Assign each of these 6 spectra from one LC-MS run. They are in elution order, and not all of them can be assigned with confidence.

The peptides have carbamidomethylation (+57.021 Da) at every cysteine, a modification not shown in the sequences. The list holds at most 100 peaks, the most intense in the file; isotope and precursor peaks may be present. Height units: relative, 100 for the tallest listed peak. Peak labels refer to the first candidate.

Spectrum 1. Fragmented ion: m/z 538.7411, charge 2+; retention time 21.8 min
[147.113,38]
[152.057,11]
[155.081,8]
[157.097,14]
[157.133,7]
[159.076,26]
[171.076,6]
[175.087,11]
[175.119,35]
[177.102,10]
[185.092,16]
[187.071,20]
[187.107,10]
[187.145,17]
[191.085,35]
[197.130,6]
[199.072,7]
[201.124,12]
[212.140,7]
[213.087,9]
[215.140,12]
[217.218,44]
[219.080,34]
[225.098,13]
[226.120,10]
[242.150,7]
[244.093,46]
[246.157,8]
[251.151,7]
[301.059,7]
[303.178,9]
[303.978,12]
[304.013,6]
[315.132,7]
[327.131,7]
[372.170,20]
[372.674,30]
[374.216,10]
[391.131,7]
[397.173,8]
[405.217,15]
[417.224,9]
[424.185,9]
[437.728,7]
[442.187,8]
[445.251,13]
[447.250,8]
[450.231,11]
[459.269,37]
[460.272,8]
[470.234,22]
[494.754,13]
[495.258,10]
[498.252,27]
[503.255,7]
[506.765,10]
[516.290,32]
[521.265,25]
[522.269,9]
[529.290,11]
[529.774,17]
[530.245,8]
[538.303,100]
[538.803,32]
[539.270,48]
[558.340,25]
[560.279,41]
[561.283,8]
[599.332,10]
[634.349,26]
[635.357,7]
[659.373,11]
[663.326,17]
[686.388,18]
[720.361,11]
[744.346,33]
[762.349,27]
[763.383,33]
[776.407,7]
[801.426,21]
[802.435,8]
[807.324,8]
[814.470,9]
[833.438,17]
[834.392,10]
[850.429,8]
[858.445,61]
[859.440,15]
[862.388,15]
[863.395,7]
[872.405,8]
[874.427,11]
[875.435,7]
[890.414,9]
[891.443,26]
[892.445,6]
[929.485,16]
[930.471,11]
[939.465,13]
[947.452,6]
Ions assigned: nothing assigned
Matches: unidentified
Seems to contain ions of: M(+15.99)AGDQVANVR, charge 2, m/z 538.76; its peaks: 175.119 -> y1, 219.080 -> b2, 391.131 -> b4, 459.269 -> y4, 801.426 -> y7, 858.445 -> y8, 929.485 -> y9

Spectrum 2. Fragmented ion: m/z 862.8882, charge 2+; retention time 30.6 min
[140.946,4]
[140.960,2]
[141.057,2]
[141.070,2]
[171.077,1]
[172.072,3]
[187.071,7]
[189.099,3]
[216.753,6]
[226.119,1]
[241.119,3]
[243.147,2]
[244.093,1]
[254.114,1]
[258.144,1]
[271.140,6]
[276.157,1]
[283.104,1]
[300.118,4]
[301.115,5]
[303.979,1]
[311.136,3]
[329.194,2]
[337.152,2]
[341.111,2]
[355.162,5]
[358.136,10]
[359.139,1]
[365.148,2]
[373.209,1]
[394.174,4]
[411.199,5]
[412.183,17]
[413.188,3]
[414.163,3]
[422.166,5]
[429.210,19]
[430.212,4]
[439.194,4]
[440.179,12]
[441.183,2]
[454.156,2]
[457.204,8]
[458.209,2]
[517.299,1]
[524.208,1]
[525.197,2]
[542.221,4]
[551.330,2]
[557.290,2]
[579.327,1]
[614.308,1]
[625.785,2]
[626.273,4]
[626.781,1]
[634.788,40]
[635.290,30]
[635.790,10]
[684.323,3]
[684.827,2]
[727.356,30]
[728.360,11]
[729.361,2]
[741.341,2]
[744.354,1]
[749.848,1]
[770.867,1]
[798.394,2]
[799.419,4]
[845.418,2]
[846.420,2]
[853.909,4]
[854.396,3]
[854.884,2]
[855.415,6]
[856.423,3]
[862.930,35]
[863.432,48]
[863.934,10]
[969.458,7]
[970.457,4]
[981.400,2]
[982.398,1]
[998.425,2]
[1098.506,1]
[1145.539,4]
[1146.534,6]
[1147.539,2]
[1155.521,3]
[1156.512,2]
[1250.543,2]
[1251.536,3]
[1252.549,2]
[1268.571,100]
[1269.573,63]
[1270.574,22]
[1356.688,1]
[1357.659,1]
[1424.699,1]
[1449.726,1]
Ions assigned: nothing assigned
Matches: no reliable match

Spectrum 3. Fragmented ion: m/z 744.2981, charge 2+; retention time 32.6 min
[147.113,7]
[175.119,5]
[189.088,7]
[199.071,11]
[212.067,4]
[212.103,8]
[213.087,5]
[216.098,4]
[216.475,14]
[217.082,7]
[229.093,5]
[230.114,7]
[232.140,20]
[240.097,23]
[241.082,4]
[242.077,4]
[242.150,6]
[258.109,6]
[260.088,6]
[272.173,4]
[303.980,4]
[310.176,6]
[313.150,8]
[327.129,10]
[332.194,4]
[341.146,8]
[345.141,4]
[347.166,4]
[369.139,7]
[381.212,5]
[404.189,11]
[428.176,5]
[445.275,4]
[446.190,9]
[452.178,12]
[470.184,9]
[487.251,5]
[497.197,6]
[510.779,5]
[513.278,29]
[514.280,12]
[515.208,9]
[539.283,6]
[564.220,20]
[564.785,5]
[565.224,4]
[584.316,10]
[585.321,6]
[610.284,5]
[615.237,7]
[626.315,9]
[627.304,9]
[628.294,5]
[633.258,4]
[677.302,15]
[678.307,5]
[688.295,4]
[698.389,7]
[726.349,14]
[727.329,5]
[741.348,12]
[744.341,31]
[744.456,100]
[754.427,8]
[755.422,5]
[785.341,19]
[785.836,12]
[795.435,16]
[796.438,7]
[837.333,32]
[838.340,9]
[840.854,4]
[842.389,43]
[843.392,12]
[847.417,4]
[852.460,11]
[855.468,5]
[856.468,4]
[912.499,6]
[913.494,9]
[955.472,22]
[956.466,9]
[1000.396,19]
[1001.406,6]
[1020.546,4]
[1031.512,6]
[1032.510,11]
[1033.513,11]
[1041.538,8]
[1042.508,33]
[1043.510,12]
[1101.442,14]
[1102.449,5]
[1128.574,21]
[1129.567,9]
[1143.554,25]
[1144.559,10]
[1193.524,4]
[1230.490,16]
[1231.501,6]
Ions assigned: nothing assigned
Matches: unidentified
Seems to contain ions of: DTQTSITDSSAAYK, charge 2, m/z 744.35; its peaks: 147.113 -> y1, 217.082 -> b2, 310.176 -> y2, 345.141 -> b3, 381.212 -> y3, 446.190 -> b4, 539.283 -> y5, 626.315 -> y6, 842.389 -> y8, 955.472 -> y9, 1042.508 -> y10, 1143.554 -> y11

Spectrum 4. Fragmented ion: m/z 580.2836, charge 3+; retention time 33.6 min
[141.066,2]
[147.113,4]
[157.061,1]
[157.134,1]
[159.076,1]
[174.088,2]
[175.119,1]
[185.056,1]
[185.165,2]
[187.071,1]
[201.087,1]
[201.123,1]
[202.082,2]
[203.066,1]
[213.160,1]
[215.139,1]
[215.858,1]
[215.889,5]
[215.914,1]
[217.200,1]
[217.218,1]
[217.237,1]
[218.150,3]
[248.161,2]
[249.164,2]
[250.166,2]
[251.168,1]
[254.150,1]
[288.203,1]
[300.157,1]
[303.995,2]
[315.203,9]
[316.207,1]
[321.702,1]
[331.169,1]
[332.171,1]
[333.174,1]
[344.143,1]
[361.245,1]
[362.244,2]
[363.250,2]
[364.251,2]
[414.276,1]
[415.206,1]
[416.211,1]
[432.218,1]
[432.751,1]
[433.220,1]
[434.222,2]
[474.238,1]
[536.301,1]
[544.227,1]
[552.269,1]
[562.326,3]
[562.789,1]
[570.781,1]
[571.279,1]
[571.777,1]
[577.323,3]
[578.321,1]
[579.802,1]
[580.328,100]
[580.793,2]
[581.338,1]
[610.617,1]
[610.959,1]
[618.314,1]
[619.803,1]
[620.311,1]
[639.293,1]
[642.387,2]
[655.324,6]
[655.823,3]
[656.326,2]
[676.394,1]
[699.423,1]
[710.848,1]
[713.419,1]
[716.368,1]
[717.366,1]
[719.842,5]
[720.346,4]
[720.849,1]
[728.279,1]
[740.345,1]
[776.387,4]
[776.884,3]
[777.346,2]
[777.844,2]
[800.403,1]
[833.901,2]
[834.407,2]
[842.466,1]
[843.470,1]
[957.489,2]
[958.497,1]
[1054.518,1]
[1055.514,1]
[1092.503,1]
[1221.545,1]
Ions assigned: nothing assigned
Matches: unknown
Seems to contain ions of: NSDEADLVPAK, charge 2, m/z 579.79; its peaks: 147.113 -> y1, 202.082 -> b2, 218.150 -> y2, 315.203 -> y3, 642.387 -> y6, 713.419 -> y7, 842.466 -> y8, 957.489 -> y9

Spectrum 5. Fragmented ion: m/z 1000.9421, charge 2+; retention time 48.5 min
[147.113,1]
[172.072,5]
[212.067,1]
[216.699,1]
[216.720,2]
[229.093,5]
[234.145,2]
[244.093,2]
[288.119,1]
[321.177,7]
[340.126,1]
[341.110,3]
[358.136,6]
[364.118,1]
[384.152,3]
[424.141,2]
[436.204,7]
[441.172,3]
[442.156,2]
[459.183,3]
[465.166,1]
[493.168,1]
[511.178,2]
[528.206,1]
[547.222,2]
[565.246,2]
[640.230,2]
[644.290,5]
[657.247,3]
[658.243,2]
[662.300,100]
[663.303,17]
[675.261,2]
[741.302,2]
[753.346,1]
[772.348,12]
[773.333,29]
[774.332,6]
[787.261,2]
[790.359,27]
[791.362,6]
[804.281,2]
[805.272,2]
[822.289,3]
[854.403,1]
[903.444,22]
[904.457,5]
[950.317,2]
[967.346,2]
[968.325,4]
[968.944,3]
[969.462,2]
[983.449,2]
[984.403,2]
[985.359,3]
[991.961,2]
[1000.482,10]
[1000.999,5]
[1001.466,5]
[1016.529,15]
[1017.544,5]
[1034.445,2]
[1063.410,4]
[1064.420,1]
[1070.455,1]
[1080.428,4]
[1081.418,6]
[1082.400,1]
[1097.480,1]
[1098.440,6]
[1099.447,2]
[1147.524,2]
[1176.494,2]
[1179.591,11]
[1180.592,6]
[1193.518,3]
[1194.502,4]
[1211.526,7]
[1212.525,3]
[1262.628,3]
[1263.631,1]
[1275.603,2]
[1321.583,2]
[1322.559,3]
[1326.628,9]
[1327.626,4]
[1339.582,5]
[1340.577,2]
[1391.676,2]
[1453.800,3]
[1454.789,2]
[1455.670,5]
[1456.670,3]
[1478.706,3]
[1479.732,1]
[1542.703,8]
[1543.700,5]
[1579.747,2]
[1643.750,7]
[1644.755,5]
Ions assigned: nothing assigned
Matches: no confident match

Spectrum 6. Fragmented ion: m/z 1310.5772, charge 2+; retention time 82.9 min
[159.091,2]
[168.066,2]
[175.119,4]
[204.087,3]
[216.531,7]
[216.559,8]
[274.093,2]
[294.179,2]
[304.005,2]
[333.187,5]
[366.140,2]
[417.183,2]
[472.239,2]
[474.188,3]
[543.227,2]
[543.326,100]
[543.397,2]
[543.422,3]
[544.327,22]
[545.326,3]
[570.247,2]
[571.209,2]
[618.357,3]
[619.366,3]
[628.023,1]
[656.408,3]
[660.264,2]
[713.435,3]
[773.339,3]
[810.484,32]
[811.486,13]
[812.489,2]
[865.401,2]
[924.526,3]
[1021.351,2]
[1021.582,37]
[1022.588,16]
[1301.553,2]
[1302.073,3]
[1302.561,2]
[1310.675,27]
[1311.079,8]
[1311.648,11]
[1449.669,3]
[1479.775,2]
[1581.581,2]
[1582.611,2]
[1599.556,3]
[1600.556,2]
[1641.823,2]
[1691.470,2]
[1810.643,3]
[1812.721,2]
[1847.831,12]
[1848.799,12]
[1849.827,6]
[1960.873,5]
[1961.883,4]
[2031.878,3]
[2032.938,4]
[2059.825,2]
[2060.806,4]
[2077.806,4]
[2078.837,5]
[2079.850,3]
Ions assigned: nothing assigned
Matches: no reliable match

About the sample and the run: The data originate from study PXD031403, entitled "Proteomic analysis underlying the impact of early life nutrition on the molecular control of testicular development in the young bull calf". The sample material stems from Bos taurus. Digestion of the proteins employed trypsin. The instrument was Q Exactive, and the fragmentation method was HCD.